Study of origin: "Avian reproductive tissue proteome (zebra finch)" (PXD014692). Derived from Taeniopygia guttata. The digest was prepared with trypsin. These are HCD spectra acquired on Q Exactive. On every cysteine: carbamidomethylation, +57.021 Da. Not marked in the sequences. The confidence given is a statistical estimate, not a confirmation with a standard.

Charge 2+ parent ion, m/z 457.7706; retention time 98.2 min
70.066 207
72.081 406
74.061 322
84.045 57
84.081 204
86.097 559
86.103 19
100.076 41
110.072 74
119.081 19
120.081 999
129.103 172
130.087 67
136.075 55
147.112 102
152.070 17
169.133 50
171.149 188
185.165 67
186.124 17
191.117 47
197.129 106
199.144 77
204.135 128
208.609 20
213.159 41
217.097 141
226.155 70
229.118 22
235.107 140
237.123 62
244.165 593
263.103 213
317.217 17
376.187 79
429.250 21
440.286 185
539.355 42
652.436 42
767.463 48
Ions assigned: 147.112 = y1+ +K, 244.165 = y2+ +P, 440.286 = y4+ +PV, 539.355 = y5+ +V, 652.436 = y6+ +L, 767.463 = y7+ +D, 263.103 = b2+ +FD, 376.187 = b3+ +L, 129.103 = y1-H2O+, 130.087 = y1-NH3+, 226.155 = y2-H2O+, 235.107 = a2+, 169.133 = int(VP-CO), 185.165 = int(LV-CO), 197.129 = int(VP), 213.159 = int(LV), 229.118 = int(DL), 70.066 = imm(P), 72.081 = imm(V), 84.081 = imm(K-NH3), 86.097 = imm(L/I), 120.081 = imm(F)
Ranked matches:
1. FDLVPVPK (almost certain)
Modified residues: none
Molecular formula: C45H71N9O11
Monoisotopic mass: 913.5273 Da
Matched intensity: 77%
Protein: Gelsolin (GSN, A0A674GU47)
Position in protein: 72-79
Precursor neutral mass: 913.527 Da